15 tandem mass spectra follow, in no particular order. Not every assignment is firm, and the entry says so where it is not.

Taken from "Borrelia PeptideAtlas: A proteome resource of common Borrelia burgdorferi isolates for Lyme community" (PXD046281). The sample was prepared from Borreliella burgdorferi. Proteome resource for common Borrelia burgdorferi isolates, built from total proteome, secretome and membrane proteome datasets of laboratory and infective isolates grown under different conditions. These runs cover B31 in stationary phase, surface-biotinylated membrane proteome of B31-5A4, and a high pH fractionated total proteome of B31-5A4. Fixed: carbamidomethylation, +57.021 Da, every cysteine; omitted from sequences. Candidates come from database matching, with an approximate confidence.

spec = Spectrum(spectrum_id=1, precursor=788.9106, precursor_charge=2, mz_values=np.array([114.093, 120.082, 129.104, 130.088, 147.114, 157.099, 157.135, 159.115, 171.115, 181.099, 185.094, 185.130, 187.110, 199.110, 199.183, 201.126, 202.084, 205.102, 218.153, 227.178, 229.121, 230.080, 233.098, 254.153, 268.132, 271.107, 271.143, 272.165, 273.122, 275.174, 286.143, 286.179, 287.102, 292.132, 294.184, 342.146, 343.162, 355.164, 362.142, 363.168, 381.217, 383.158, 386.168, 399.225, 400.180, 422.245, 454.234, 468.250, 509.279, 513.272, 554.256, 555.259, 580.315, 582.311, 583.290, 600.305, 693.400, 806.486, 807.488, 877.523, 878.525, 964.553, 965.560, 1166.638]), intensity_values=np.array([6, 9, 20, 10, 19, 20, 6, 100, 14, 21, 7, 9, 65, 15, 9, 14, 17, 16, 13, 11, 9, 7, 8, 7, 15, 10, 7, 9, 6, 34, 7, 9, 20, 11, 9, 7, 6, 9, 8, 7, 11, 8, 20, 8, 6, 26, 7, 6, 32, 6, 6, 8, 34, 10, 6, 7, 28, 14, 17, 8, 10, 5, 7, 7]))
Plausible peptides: unidentified
Precursor neutral mass: 1575.807 Da

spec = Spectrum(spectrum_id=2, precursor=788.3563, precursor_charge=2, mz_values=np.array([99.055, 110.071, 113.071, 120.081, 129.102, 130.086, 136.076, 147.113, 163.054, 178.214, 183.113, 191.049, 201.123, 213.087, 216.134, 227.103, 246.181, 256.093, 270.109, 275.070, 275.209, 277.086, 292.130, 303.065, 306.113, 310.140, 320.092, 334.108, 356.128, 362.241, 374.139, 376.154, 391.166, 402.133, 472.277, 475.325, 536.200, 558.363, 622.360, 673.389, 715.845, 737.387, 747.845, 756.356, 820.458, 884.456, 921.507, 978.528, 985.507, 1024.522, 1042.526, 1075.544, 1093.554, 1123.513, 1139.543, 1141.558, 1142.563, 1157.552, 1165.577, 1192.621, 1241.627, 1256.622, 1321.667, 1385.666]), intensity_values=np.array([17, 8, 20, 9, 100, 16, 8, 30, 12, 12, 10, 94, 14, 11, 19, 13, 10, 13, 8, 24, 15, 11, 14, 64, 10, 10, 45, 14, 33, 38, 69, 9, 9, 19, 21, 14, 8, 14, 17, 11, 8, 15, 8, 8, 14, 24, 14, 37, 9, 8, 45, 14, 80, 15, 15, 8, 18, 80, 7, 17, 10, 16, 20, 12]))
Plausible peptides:
* [Acetyl]-M[Oxidation]EVDGTFDM[Oxidation]ISKK with an M+1 precursor | 0.99
Theoretical neutral mass: 1573.7004 Da
Precursor neutral mass: 1574.698 Da (M+1 peak)
Peak annotations: {"imm. F": 120.08, "y(1)-H2O": 129.10, "y(1)-NH3": 130.09, "y(1)": 147.11, "y(2)": 275.21, "y(3)": 362.24, "internal-DM[Oxidation]I": 376.15, "y(4)": 475.33, "y(5)-CH4SO": 558.36, "y(5)": 622.36, "y(6)-CH4SO": 673.39, "y(6)": 737.39, "y(7)-CH4SO": 820.46, "y(7)": 884.46, "y(8)-CH4SO": 921.51, "y(9)-CH4SO": 978.53, "y(8)": 985.51, "y(9)-H2O": 1024.52, "y(9)": 1042.53, "y(10)-CH4SO": 1093.55, "y(10)-H2O": 1139.54, "y(10)": 1157.55, "y(11)-CH4SO": 1192.62, "y(11)": 1256.62, "y(12)-CH4SO": 1321.67, "y(12)": 1385.67}

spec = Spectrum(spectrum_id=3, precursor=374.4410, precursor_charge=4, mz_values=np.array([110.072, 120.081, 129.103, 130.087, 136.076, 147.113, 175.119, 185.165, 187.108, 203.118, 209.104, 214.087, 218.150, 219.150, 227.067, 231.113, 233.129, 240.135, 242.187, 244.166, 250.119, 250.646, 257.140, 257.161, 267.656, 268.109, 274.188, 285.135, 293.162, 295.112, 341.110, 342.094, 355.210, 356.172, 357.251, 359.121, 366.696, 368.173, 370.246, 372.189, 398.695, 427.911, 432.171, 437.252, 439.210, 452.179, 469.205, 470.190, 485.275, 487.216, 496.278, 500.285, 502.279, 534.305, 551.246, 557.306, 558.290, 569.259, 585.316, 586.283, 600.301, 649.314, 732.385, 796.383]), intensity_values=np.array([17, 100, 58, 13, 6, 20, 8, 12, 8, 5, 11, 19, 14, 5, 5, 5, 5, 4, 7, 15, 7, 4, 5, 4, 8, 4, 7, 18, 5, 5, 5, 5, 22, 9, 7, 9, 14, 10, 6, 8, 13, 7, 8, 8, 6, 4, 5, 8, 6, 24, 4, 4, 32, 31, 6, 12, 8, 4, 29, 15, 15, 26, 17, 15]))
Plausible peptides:
* LKQDDVFM[Oxidation]FHAK | 0.99
Theoretical neutral mass: 1493.7337 Da
Precursor neutral mass: 1493.735 Da
Peak annotations: {"imm. H": 110.07, "imm. F": 120.08, "y(1)-H2O": 129.10, "y(1)-NH3": 130.09, "y(1)": 147.11, "y(2)": 218.15, "y(2) iso1": 219.15, "b(2)": 242.19, "y(3)": 355.21, "internal-FHA": 356.17, "internal-QDD": 359.12, "y(6)-CH4SO++": 366.70, "b(3)": 370.25, "internal-KQD": 372.19, "y(6)++": 398.70, "internal-M[Oxidation]FH": 432.17, "b(4)": 485.28, "internal-KQDD": 487.22, "y(4)": 502.28, "y(5)-CH4SO": 585.32, "b(5)": 600.30, "y(5)": 649.31, "y(6)-CH4SO": 732.39, "y(6)": 796.38}

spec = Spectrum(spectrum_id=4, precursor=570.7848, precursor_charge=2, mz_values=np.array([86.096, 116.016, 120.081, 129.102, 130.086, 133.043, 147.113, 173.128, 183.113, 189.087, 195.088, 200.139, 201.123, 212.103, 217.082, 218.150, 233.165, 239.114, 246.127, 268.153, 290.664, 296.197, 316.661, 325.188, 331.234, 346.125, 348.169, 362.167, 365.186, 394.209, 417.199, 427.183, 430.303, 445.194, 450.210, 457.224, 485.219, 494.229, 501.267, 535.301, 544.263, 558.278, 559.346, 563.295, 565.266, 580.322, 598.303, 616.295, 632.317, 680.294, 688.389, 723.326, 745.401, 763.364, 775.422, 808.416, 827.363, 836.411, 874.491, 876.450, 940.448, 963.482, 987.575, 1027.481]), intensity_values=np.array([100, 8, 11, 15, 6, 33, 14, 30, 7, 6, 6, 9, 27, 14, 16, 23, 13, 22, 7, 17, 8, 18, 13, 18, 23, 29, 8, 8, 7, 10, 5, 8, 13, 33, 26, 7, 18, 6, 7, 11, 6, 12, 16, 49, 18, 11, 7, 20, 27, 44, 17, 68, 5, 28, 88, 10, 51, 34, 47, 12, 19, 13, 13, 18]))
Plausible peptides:
* LSLFDAEM[Oxidation]AK | 0.99
Theoretical neutral mass: 1139.5533 Da
Precursor neutral mass: 1139.555 Da
Peak annotations: {"imm. L/I": 86.10, "imm. F": 120.08, "y(1)-H2O": 129.10, "y(1)-NH3": 130.09, "y(1)": 147.11, "a(2)": 173.13, "b(2)-H2O": 183.11, "y(2)-H2O": 200.14, "b(2)": 201.12, "y(2)": 218.15, "b(3)-H2O": 296.20, "y(3)": 365.19, "y(4)": 494.23, "y(5)-CH4SO": 501.27, "y(5)": 565.27, "y(6)-CH4SO": 616.30, "y(6)": 680.29, "y(7)-CH4SO": 763.36, "y(7)": 827.36, "y(8)-CH4SO": 876.45, "y(8)": 940.45, "y(9)-CH4SO": 963.48, "y(9)": 1027.48}

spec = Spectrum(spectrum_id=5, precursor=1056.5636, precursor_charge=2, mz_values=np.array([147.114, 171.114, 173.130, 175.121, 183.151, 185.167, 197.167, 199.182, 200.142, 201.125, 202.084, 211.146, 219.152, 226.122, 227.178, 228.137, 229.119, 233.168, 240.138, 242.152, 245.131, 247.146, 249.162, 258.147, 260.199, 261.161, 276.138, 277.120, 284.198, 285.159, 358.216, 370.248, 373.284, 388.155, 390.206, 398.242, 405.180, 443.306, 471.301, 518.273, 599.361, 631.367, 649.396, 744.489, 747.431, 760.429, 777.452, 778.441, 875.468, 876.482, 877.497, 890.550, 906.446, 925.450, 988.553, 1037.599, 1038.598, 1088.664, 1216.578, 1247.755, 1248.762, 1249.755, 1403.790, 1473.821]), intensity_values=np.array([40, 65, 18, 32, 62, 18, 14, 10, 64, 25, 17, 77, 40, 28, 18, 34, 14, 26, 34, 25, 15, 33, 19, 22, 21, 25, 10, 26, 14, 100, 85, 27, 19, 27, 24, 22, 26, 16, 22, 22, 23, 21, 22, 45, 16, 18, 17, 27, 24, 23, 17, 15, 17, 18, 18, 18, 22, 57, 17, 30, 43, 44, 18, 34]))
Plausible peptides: unidentified
Precursor neutral mass: 2111.113 Da

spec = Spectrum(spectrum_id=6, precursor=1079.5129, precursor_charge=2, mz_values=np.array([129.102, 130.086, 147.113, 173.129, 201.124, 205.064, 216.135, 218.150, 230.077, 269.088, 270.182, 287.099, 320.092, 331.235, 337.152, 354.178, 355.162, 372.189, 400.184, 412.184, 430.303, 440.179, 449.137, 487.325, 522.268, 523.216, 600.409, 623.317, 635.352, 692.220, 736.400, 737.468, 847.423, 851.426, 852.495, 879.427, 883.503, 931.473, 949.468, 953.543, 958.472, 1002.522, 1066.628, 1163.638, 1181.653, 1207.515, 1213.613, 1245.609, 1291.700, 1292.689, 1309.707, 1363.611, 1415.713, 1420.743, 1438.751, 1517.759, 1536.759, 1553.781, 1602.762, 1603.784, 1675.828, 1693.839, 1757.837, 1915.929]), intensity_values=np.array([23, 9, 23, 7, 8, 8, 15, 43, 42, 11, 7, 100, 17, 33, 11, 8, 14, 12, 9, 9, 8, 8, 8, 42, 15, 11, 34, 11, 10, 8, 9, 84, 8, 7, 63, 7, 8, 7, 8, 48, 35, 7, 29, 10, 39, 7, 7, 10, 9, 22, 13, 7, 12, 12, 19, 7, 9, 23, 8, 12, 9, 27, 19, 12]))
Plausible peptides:
* DNGIGM[Oxidation]DEQDLTN[Deamidated]HLGVIAK with an M+1 precursor | 0.99
Theoretical neutral mass: 2156.0056 Da
Precursor neutral mass: 2157.011 Da (M+1 peak)
Peak annotations: {"y(1)-H2O": 129.10, "y(1)-NH3": 130.09, "y(1)": 147.11, "y(2)-NH3": 201.12, "internal-GM[Oxidation]": 205.06, "y(2)": 218.15, "b(2)": 230.08, "b(3)-H2O": 269.09, "internal-LGV": 270.18, "b(3)": 287.10, "internal-GM[Oxidation]D": 320.09, "y(3)": 331.24, "a(4)": 372.19, "b(4)": 400.18, "y(4)": 430.30, "b(5)-NH3": 440.18, "internal-GM[Oxidation]DE": 449.14, "y(5)": 487.33, "y(6)": 600.41, "y(7)": 737.47, "y(16)-CH4SO++": 847.42, "y(8)": 852.50, "y(16)++": 879.43, "y(9)": 953.54, "y(10)": 1066.63, "y(11)-H2O": 1163.64, "y(11)": 1181.65, "y(12)-H2O": 1291.70, "y(12)-NH3": 1292.69, "y(12)": 1309.71, "y(13)-H2O": 1420.74, "y(13)": 1438.75, "y(14)-NH3": 1536.76, "y(14)": 1553.78, "y(16)-CH4SO": 1693.84, "y(16)": 1757.84}

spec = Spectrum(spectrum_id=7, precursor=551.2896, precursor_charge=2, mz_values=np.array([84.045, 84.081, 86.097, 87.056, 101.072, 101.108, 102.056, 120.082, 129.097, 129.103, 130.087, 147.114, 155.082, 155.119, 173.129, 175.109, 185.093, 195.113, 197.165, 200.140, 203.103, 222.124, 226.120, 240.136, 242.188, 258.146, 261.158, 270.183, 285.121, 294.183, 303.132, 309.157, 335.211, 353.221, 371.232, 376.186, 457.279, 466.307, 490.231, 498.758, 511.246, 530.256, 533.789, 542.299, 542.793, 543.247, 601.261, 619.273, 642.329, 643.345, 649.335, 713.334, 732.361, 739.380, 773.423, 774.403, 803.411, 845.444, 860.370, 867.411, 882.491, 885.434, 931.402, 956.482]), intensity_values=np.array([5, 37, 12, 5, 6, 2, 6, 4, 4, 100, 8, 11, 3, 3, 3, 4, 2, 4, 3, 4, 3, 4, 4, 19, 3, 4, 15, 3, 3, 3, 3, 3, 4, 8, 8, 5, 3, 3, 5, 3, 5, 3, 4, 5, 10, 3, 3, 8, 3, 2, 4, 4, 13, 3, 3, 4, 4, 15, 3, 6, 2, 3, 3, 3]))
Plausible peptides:
* [Gln->pyro-Glu]-QKMLLEN[Deamidated]NK | 0.60
* [Gln->pyro-Glu]-QKMLLENNK with an M+1 precursor | 0.20
* [Gln->pyro-Glu]-QKMLLENN[Deamidated]K | 0.05
Precursor neutral mass: 1100.565 Da
Peak annotations (top candidate): {"a(1)": 84.05, "imm. K-NH3": 84.08, "imm. L/I": 86.10, "imm. N": 87.06, "imm. Q": 101.07, "imm. K": 101.11, "imm. E": 102.06, "y(1)-H2O": 129.10, "y(1)-NH3": 130.09, "y(1)": 147.11, "b(2)-H2O": 222.12, "b(2)": 240.14, "y(2)": 261.16, "y(3)": 376.19, "precursor-H2O++": 542.30, "y(5)-NH3": 601.26}

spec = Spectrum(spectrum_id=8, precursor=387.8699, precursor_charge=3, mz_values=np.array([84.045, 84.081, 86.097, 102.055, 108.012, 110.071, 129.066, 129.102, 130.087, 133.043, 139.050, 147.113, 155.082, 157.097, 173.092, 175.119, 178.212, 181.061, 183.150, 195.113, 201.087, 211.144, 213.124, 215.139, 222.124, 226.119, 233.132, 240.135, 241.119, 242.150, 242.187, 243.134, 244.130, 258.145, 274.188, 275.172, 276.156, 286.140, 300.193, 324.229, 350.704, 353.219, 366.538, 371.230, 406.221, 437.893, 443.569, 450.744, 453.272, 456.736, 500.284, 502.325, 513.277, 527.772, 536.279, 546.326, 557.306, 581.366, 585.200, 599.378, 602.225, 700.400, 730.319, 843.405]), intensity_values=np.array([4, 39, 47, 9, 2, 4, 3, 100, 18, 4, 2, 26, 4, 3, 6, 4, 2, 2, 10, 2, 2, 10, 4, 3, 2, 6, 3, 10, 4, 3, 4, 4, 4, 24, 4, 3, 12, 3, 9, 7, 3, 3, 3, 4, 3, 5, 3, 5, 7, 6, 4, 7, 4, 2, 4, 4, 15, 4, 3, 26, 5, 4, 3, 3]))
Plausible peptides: unidentified
Precursor neutral mass: 1160.588 Da

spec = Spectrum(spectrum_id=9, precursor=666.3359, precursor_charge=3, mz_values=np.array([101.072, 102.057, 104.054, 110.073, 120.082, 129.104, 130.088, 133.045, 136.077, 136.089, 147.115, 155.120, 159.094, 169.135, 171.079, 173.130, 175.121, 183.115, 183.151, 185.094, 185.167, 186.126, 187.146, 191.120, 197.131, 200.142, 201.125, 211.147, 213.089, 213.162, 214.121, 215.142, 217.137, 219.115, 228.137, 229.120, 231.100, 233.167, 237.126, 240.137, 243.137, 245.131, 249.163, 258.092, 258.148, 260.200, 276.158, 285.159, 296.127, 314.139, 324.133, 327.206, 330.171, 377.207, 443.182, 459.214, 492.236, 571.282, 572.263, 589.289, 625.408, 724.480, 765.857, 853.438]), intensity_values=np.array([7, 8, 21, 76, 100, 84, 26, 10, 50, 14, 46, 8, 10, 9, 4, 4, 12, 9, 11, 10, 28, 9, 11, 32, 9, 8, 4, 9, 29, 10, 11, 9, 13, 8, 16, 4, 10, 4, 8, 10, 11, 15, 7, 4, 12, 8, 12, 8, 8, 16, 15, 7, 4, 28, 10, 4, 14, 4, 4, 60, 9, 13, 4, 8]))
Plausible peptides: no peptide assigned
Precursor neutral mass: 1995.986 Da

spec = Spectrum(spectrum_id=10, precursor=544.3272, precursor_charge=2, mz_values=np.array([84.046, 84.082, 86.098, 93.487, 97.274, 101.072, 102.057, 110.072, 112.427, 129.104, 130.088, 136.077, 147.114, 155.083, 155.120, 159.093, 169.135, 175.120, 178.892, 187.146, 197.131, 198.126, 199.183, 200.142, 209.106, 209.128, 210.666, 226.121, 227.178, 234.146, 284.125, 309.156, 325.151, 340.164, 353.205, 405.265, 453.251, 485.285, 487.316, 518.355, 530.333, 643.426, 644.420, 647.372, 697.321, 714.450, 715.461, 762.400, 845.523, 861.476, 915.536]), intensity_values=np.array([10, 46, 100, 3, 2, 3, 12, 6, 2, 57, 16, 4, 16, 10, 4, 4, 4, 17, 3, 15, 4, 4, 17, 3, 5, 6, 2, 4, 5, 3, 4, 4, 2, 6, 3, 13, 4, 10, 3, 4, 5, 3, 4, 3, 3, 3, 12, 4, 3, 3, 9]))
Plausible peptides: unassigned
Precursor neutral mass: 1086.640 Da

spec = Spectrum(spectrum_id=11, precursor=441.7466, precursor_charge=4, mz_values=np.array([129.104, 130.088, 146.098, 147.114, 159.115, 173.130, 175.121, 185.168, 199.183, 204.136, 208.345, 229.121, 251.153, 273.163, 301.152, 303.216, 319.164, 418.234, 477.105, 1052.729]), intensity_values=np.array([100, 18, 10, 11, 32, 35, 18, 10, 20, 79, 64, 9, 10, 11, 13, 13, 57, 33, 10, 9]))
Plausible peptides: unassigned
Precursor neutral mass: 1762.957 Da

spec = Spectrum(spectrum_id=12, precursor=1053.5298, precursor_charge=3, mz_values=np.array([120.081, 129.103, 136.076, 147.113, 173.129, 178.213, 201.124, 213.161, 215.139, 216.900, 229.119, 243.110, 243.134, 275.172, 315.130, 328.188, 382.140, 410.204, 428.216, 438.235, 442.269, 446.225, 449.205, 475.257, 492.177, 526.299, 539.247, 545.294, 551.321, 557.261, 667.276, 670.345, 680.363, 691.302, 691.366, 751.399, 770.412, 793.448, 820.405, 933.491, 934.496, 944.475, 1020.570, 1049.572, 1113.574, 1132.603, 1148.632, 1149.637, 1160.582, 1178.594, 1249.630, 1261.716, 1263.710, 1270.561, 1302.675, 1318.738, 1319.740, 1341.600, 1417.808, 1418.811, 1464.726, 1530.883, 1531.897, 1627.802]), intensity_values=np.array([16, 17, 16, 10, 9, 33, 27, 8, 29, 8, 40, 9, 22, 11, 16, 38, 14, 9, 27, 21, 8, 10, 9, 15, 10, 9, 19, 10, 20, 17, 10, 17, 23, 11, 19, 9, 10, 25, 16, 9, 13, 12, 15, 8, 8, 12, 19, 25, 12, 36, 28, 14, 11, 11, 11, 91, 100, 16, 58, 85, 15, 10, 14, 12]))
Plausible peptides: unassigned
Precursor neutral mass: 3157.568 Da

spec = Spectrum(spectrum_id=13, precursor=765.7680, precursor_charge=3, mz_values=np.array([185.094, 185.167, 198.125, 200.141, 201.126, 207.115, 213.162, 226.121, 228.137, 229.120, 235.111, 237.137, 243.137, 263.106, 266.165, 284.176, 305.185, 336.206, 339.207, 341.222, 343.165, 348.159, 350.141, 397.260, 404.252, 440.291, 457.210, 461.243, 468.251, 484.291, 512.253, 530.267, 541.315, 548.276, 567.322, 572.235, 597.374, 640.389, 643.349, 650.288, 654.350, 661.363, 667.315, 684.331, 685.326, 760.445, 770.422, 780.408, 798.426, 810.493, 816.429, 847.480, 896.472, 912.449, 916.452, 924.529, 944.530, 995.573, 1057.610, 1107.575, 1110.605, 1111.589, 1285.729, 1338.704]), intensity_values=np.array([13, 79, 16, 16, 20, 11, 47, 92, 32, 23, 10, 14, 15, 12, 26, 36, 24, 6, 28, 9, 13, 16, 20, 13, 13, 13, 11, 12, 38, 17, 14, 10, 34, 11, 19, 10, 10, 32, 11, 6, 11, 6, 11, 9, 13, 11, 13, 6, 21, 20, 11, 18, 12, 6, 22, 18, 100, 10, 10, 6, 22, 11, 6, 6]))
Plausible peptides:
* VIINIDNNLDLIPSYLSLHK with an M+1 precursor | 0.60
* VIINIDN[Deamidated]NLDLIPSYLSLHK | 0.15
* VIINIDNN[Deamidated]LDLIPSYLSLHK | 0.10
Precursor neutral mass: 2294.282 Da (M+1 peak)
Peak annotations (top candidate): {"a(2)": 185.17, "b(2)": 213.16, "y(2)-H2O": 266.17, "y(2)": 284.18, "internal-IIN": 341.22, "internal-NID": 343.17, "internal-PSY": 348.16, "y(3)": 397.26, "b(4)": 440.29, "internal-NIDN": 457.21, "internal-IPSY": 461.24, "y(4)": 484.29, "internal-PSYLS": 548.28, "y(5)": 597.37, "internal-PSYLSL": 661.36, "y(6)": 760.45, "y(7)": 847.48, "b(8)": 896.47, "y(8)": 944.53, "y(9)": 1057.61, "b(10)-NH3": 1107.58, "y(11)": 1285.73}

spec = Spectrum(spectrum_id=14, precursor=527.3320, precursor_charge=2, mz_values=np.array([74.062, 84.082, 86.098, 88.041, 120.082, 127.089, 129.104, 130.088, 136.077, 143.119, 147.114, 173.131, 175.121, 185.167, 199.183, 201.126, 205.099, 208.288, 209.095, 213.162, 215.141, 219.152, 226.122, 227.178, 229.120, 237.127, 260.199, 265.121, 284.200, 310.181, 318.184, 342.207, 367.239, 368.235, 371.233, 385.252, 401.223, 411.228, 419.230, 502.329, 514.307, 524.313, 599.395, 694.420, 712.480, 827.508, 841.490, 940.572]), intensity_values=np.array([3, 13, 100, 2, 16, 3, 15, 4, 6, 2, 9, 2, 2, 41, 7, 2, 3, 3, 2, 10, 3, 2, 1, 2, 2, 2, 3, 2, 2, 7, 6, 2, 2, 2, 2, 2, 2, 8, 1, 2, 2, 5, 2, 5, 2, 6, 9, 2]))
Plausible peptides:
* ILN[Deamidated]EPIIIK | 0.99
Theoretical neutral mass: 1052.6481 Da
Precursor neutral mass: 1052.649 Da
Peak annotations: {"imm. K-NH3": 84.08, "imm. L/I": 86.10, "y(1)-H2O": 129.10, "y(1)-NH3": 130.09, "y(1)": 147.11, "a(2)": 199.18, "internal-LN[Deamidated]-CO": 201.13, "b(2)": 227.18, "internal-LN[Deamidated]": 229.12, "y(2)": 260.20, "b(3)": 342.21, "y(6)": 712.48, "y(7)": 827.51, "y(8)": 940.57}

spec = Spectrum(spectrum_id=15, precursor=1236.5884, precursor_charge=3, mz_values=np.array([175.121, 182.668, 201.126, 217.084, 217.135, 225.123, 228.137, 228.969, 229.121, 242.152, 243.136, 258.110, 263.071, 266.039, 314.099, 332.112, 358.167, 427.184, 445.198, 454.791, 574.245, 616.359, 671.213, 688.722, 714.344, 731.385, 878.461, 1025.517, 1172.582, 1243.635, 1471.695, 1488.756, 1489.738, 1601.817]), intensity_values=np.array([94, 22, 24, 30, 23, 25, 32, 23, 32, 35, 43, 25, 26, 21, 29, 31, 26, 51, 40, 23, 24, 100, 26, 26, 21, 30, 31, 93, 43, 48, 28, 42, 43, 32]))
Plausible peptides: none found
Precursor neutral mass: 3706.743 Da